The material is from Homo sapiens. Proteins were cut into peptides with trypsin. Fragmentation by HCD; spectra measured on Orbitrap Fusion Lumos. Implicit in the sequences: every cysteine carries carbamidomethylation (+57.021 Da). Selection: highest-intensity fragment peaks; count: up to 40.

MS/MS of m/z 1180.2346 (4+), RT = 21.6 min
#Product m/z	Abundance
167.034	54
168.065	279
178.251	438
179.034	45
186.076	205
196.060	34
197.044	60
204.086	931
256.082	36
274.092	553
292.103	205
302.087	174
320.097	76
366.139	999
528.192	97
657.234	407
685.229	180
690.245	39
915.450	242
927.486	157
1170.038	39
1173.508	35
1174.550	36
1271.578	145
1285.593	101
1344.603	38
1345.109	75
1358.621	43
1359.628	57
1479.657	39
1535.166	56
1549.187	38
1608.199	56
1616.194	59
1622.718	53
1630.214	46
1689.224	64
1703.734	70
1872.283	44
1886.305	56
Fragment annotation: none
Proposed peptide: not identified
Observed mass: 4716.909 Da